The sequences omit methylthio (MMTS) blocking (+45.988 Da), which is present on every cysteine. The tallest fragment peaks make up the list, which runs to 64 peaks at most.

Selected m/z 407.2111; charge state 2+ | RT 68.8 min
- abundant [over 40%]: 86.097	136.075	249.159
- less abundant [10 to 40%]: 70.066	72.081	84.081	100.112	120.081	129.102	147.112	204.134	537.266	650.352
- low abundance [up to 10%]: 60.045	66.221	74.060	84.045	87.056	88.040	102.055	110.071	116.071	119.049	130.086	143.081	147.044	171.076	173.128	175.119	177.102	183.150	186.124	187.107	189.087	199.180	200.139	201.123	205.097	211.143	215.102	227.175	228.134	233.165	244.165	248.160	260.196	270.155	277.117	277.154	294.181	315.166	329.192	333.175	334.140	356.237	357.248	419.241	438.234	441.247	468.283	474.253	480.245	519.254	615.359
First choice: YLGFEGK
Estimated probability: 0.99
Other candidates: none found
Modifications: none | Molecular formula: C39H56N8O11 | Calculated monoisotopic mass: 812.4069 Da | Mass error: +1.0 ppm | Intensity explained: 75% | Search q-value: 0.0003 | Organism: Saccharomyces cerevisiae | Neutral mass: 812.408 Da | Residues the ladder does not order: none
Peak annotations:
- 136.075: Imm-Y
- 86.097: Imm-L/I
- 249.159: a2
- 537.266: y5
- 204.134: y2
- 129.102: y1-H2O
- 147.112: y1
- 84.081: Imm-K-NH3
- 120.081: Imm-F
- 650.352: y6
- 315.166: y3-H2O
- 333.175: y3
- 205.097: internal-GF
- 130.086: y1-NH3
- 177.102: internal-GF-CO
- 102.055: Imm-E
- 277.154: b2
- 84.045: Imm-E-H2O
- 480.245: y4
- 186.124: y2-H2O
- 187.107: y2-NH3
- 334.140: internal-GFE
- 519.254: y5-H2O
- 277.117: internal-FE

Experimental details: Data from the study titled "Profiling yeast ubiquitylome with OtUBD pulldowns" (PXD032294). Source species: Saccharomyces cerevisiae. Recorded for this sample: material: whole cell lysate, affinity pulldown eluate; medium: YPD; time: mid-exponential phase. The digesting enzyme was trypsin. Mass spectrometer: Q Exactive.